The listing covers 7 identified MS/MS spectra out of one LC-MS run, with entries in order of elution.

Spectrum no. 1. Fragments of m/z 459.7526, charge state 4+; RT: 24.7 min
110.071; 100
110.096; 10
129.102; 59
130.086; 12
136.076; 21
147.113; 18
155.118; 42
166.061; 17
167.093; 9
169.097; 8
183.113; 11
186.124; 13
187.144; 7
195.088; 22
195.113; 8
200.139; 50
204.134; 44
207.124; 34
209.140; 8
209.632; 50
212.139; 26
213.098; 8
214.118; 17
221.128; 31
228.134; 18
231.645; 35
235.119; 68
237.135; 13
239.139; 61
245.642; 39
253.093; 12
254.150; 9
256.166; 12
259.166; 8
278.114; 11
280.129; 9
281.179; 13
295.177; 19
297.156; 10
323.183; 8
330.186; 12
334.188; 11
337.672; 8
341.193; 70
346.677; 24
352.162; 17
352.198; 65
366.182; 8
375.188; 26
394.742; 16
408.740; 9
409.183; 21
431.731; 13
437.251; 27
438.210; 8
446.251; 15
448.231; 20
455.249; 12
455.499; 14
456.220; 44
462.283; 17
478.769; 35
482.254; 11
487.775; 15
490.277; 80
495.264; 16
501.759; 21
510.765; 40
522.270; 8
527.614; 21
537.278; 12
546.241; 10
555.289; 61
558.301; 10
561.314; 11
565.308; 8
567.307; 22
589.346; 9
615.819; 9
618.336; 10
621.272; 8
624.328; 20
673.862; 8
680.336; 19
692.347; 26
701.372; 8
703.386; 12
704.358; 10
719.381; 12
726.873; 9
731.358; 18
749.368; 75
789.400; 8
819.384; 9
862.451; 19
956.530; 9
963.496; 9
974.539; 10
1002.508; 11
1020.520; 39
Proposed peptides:
* [Delta:H(2)C(2)]-TKPHVNIGTIGHVDHGK (prob. 85%)
Modifications: an acetaldehyde adduct on the N-terminus
Mass error: +0.6 ppm
Observed mass: 1834.981 Da
Peak identities:
imm(H): 110.071
y(1)-H2O: 129.102
y(1)-NH3: 130.086
y(1): 147.113
internal GH-CO: 167.093
y(2)-H2O: 186.124
internal GH: 195.088
internal NI-CO: 200.139
y(2): 204.134
internal PH-CO: 207.124
internal HV-CO: 209.140
internal VN: 214.118
internal NI: 228.134
internal PH: 235.119
internal HV: 237.135
b(2)-NH3: 239.139
b(4)²⁺: 245.642
internal DH: 253.093
b(2): 256.166
b(5)²⁺: 295.177
y(3)-H2O: 323.183
internal PHV: 334.188
y(6)-H2O²⁺: 337.672
y(3): 341.193
y(6)²⁺: 346.677
internal HVD: 352.162
b(6)²⁺: 352.198
y(7)-H2O²⁺: 366.182
y(7)²⁺: 375.188
b(7)²⁺: 408.740
internal GHVD: 409.183
y(8)²⁺: 431.731
b(8)²⁺: 437.251
y(4)-H2O: 438.210
internal PHVN: 448.231
precursor-H2O⁴⁺: 455.249
precursor-NH3⁴⁺: 455.499
y(4): 456.220
a(4): 462.283
b(9)-H2O²⁺: 478.769
y(9)²⁺: 482.254
b(9)²⁺: 487.775
b(4): 490.277
y(14)³⁺: 495.264
y(10)-H2O²⁺: 501.759
y(10)²⁺: 510.765
y(15)³⁺: 527.614
y(5)-H2O: 537.278
y(5): 555.289
y(11)-H2O²⁺: 558.301
internal PHVNI: 561.314
y(11)²⁺: 567.307
b(5): 589.346
y(12)-NH3²⁺: 615.819
internal PHVNIG: 618.336
y(12)²⁺: 624.328
y(13)²⁺: 673.862
y(6): 692.347
b(6): 703.386
y(7)-H2O: 731.358
y(7): 749.368
y(8): 862.451
b(9)-H2O: 956.530
y(9): 963.496
b(9): 974.539
y(10)-H2O: 1002.508
y(10): 1020.520

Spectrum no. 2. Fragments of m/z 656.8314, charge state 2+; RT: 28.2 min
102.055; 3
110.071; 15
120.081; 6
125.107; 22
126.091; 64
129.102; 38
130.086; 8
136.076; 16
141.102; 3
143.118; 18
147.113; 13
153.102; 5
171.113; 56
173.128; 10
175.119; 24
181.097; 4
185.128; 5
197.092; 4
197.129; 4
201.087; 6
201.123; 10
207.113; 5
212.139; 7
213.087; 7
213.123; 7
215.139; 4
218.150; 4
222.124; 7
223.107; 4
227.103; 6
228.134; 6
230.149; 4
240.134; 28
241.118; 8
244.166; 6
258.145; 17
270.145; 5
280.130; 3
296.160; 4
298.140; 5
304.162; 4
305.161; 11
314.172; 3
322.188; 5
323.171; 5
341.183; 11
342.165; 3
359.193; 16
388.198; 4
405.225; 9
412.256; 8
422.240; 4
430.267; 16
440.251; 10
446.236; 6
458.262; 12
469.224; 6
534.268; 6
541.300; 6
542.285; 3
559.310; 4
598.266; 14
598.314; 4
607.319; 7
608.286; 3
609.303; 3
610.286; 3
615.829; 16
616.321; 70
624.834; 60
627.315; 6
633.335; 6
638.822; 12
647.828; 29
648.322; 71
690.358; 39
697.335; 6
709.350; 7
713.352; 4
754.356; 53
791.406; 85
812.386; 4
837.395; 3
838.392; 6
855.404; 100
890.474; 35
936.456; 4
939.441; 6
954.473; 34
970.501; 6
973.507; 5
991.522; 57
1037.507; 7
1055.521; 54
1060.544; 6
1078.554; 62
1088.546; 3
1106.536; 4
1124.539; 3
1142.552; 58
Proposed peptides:
* [Acetyl]-KSTVTGVEM[Oxidation]FR (prob. 90%)
Modifications: acetylation on the N-terminus and oxidation on M9
Mass error: -0.8 ppm
Observed mass: 1311.648 Da
Peak identities:
imm(E): 102.055
imm(F): 120.081
a(1): 143.118
b(1): 171.113
internal TV-CO: 173.128
y(1): 175.119
internal TV: 201.123
a(2): 230.149
b(2)-H2O: 240.134
b(2)-NH3: 241.118
b(2): 258.145
y(2)-NH3: 305.161
y(2): 322.188
b(3)-H2O: 341.183
b(3)-NH3: 342.165
b(3): 359.193
y(3)-CH4SO: 405.225
a(4): 430.267
b(4)-H2O: 440.251
b(4): 458.262
y(3): 469.224
y(4)-CH4SO: 534.268
b(5)-H2O: 541.300
b(5)-NH3: 542.285
b(5): 559.310
y(4): 598.266
precursor-CH4SO²⁺: 624.834
y(5)-CH4SO: 633.335
precursor-H2O²⁺: 647.828
precursor-NH3²⁺: 648.322
y(6)-CH4SO: 690.358
y(5): 697.335
y(6): 754.356
y(7)-CH4SO: 791.406
y(7)-H2O: 837.395
y(7): 855.404
y(8)-CH4SO: 890.474
y(8)-H2O: 936.456
y(8): 954.473
y(9)-CH4SO: 991.522
y(9)-H2O: 1037.507
y(9): 1055.521
y(10)-CH4SO: 1078.554
y(10)-H2O: 1124.539
y(10): 1142.552

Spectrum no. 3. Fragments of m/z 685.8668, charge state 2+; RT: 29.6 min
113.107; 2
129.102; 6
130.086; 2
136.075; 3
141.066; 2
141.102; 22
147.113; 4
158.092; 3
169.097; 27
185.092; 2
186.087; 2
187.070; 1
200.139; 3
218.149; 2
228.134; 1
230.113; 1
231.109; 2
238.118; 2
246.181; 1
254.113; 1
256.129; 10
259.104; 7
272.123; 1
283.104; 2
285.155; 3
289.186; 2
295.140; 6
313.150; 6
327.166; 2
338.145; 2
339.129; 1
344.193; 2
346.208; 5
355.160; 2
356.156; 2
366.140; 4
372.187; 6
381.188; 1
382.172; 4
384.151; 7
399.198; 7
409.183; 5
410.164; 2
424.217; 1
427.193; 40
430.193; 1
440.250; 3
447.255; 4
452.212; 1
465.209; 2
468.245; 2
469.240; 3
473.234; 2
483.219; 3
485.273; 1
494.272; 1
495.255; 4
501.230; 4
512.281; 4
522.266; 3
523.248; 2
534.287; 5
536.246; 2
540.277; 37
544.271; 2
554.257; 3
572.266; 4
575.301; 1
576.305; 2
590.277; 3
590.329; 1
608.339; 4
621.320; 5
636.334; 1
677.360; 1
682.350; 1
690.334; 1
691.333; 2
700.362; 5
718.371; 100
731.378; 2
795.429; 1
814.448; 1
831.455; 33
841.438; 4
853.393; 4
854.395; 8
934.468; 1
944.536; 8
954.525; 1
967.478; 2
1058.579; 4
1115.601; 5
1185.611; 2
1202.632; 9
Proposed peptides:
* [Delta:H(2)C(2)]-AASGNIIPSSTGAAK (prob. 85%)
Modifications: an acetaldehyde adduct on the N-terminus
Mass error: -0.8 ppm
Observed mass: 1369.719 Da
Peak identities:
y(1)-H2O: 129.102
y(1)-NH3: 130.086
a(2): 141.102
y(1): 147.113
b(2): 169.097
internal PS: 185.092
y(2)-H2O: 200.139
y(2): 218.149
a(3): 228.134
internal TGA: 230.113
b(3)-H2O: 238.118
internal PSS-H2O: 254.113
b(3): 256.129
internal SGN: 259.104
internal PSS: 272.123
a(4): 285.155
y(3): 289.186
b(4)-H2O: 295.140
b(4): 313.150
y(4): 346.208
internal SGNI: 372.187
a(5): 399.198
b(5)-H2O: 409.183
b(5)-NH3: 410.164
b(5): 427.193
internal PSSTG: 430.193
y(5): 447.255
internal PSSTGA: 501.230
a(6): 512.281
b(6)-H2O: 522.266
b(6)-NH3: 523.248
y(6): 534.287
b(6): 540.277
y(7): 621.320
b(7)-NH3: 636.334
y(8)-H2O: 700.362
y(8): 718.371
y(9): 831.455
y(10): 944.536
y(11): 1058.579
y(12): 1115.601
y(13)-NH3: 1185.611
y(13): 1202.632

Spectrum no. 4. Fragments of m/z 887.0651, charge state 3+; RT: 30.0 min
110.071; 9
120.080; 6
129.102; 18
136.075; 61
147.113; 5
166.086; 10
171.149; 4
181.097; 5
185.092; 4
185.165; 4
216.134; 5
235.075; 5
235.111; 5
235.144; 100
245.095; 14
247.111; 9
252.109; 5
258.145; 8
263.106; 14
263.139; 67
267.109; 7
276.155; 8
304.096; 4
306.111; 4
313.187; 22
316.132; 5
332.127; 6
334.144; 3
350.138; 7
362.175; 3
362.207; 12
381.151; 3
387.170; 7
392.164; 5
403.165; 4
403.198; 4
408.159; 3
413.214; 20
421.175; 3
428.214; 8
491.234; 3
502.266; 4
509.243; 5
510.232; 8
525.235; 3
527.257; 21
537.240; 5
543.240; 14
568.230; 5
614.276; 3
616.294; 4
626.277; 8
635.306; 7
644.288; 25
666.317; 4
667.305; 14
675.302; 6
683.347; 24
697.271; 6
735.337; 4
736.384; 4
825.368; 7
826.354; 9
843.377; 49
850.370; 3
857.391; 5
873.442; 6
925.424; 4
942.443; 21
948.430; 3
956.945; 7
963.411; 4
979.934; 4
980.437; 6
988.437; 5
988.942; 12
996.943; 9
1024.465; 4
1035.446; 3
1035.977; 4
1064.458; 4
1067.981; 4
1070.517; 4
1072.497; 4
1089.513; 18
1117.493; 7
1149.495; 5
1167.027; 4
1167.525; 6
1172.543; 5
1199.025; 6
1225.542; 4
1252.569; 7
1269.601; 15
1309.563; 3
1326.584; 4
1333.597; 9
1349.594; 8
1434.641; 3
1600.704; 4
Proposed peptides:
* YVVM[Dioxidation]SAPSKDDTPM[Oxidation]FVC[Carbamidomethyl]GVNHEK (prob. 85%)
* YVVM[Dioxidation]SAPSKDDTP[Oxidation]MFVC[Carbamidomethyl]GVNHEK (prob. 5%)
Modifications: dioxidation on M4, oxidation on M14 and carbamidomethylation on C17
Mass error: -1.1 ppm
Observed mass: 2658.173 Da
Peak identities (top candidate):
imm(H): 110.071
imm(F): 120.080
y(1)-H2O: 129.102
imm(Y): 136.075
y(1): 147.113
internal PS: 185.092
internal SK: 216.134
internal VM[Dioxidation]-CO: 235.111
a(2): 235.144
internal PM[Oxidation]: 245.095
internal NH: 252.109
y(2)-H2O: 258.145
internal VM[Dioxidation]: 263.106
b(2): 263.139
internal HE: 267.109
y(2): 276.155
internal PSK: 313.187
internal VM[Dioxidation]S-H2O: 332.127
internal VM[Dioxidation]S: 350.138
internal VVM[Dioxidation]: 362.175
b(3): 362.207
internal NHE: 381.151
internal PM[Oxidation]F: 392.164
y(3): 413.214
internal VM[Dioxidation]SA: 421.175
internal PSKD: 428.214
internal PM[Oxidation]FV: 491.234
y(4)-H2O: 509.243
y(4)-NH3: 510.232
b(4): 525.235
y(4): 527.257
internal PSKDD: 543.240
y(11)-CH4SO²⁺: 635.306
internal PSKDDT: 644.288
y(6)-NH3: 666.317
y(11)²⁺: 667.305
y(6): 683.347
y(7)-H2O: 825.368
y(7)-NH3: 826.354
y(7): 843.377
b(15)-H2O²⁺: 850.370
y(8)-NH3: 925.424
y(8): 942.443
y(17)-NH3²⁺: 980.437
y(18)²⁺: 1024.465
y(19)-CH4SO²⁺: 1035.977
y(19)²⁺: 1067.981
y(9): 1089.513
y(20)-CH4SO²⁺: 1117.493
y(20)²⁺: 1149.495
y(21)-CH4SO²⁺: 1167.027
y(21)-CH4SO²⁺ iso1: 1167.525
y(10)-CH4SO: 1172.543
y(21)²⁺: 1199.025
b(11): 1225.542
y(11)-CH4SO: 1269.601
b(12)-NH3: 1309.563
b(12): 1326.584
y(11): 1333.597
y(12): 1434.641
y(14)-CH4SO: 1600.704

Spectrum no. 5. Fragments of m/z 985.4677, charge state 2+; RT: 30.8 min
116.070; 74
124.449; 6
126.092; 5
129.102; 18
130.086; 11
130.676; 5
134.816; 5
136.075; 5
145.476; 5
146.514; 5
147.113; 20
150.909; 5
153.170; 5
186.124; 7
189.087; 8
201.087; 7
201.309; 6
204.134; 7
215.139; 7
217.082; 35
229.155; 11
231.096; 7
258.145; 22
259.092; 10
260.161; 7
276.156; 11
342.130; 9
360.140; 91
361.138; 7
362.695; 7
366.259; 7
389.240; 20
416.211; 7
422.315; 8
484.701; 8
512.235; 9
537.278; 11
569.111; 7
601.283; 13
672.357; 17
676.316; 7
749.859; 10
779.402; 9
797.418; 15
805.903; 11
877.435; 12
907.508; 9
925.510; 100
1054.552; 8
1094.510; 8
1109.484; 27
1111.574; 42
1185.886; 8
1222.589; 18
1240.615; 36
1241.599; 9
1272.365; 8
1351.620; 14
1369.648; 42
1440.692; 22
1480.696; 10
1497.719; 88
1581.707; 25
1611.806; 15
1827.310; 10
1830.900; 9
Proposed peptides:
* TDE[Methyl]LGAEEGEPRPADIEK (prob. 90%)
Modifications: methylation on E3
Mass error: -3.4 ppm
Observed mass: 1968.921 Da
Peak identities:
y(1)-H2O: 129.102
y(1)-NH3: 130.086
y(1): 147.113
a(2): 189.087
internal AE: 201.087
b(2): 217.082
internal DE[Methyl]-CO: 231.096
y(2)-H2O: 258.145
internal DE[Methyl]: 259.092
y(2): 276.156
b(3)-H2O: 342.130
b(3): 360.140
y(3): 389.240
b(5)-H2O: 512.235
internal PRPAD: 537.278
b(6): 601.283
y(6): 672.357
y(15)²⁺: 805.903
y(16)²⁺: 877.435
y(8)-H2O: 907.508
y(8): 925.510
y(9): 1054.552
y(10): 1111.574
y(11): 1240.615
y(12): 1369.648
y(13): 1440.692
y(14)-NH3: 1480.696
y(14): 1497.719
b(15): 1581.707

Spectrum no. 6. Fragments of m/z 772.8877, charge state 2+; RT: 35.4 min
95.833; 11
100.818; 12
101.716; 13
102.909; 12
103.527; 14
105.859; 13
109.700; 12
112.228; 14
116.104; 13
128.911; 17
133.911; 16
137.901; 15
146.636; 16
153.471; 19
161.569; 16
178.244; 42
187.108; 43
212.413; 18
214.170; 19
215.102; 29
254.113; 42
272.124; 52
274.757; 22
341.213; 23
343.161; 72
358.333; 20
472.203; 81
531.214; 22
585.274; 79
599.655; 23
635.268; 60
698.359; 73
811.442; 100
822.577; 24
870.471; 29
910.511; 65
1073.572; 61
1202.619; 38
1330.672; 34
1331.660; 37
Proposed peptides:
* [Delta:H(2)C(2)]-STGAEYVILGHSER (prob. 90%)
Modifications: an acetaldehyde adduct on the N-terminus
Mass error: -1.4 ppm
Observed mass: 1543.761 Da
Peak identities:
a(2): 187.108
b(2): 215.102
b(3)-H2O: 254.113
b(3): 272.124
b(4): 343.161
b(5): 472.203
y(5): 585.274
b(6): 635.268
y(6): 698.359
y(7): 811.442
y(8): 910.511
y(9): 1073.572
y(10): 1202.619
y(12): 1330.672

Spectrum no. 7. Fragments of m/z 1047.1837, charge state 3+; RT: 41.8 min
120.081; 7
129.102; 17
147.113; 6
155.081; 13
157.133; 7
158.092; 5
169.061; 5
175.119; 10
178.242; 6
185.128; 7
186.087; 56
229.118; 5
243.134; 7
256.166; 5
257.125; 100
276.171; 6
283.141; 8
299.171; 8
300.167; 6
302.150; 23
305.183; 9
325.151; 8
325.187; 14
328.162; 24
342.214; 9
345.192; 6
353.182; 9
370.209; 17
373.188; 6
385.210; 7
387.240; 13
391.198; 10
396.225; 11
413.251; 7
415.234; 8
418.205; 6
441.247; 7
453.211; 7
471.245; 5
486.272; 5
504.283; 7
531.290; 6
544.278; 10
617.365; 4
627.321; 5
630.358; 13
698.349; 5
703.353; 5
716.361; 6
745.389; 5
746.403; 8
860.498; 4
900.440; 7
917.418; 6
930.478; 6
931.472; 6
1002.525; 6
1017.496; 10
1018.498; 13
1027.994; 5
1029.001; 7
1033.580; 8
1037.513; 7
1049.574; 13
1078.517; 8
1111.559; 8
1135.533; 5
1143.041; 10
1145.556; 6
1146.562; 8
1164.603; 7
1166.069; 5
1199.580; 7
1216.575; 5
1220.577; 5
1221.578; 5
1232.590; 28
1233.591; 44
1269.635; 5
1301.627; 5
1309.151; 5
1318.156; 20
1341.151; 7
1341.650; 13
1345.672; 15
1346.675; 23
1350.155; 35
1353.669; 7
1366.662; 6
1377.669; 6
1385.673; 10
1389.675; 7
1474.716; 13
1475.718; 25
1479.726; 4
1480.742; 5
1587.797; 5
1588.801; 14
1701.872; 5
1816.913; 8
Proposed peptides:
* ANAIAPGFIETAM[Oxidation]TQQLSDDIRKEW[Dioxidation]ASK (prob. 85%)
Modifications: oxidation on M13 and dioxidation on W25
Mass error: +0.0 ppm
Observed mass: 3138.529 Da
Peak identities:
imm(F): 120.081
y(1)-H2O: 129.102
y(1): 147.113
a(2): 158.092
b(2)-NH3: 169.061
b(2): 186.087
internal AIA: 256.166
b(3): 257.125
internal NAI: 299.171
internal PGF: 302.150
y(3): 305.183
a(4): 342.214
b(4)-NH3: 353.182
b(4): 370.209
internal APGF: 373.188
a(5): 413.251
internal PGFI: 415.234
b(5): 441.247
internal PGFIE: 544.278
y(17)²⁺: 1027.994
y(8): 1049.574
y(18)²⁺: 1078.517
y(19)²⁺: 1143.041
y(9): 1164.603
y(20)²⁺: 1199.580
y(22)-CH4SO²⁺: 1269.635
y(22)²⁺: 1301.627
b(24)²⁺: 1309.151
y(23)-CH4SO²⁺: 1318.156
y(23)-H2O²⁺: 1341.151
y(23)-NH3²⁺: 1341.650
y(23)²⁺: 1350.155
y(24)-CH4SO²⁺: 1353.669
y(11): 1366.662
y(24)²⁺: 1385.673

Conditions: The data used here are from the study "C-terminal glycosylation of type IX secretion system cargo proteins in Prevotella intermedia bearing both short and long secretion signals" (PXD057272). The sample originates from Prevotella intermedia ATCC 25611 = DSM 20706. The study characterises C-terminal glycosylation and signal cleavage of type IX secretion system cargo proteins in Prevotella intermedia, which carry short or long C-terminal signal domains. Membrane and outer membrane vesicle fractions were partially deglycosylated, separated by SDS-PAGE into gel segments and analysed by LC-MS/MS; culture fluid proteins below 10 kDa were analysed to locate cleavage sites. Experimental condition: strain: ATCC 25611; medium: brain-heart infusion and tryptic soy broth with hemin, vitamin K and cysteine; time: 24 h growth. Peptides were produced with trypsin as the protease. Spectra were acquired on Orbitrap Fusion Lumos.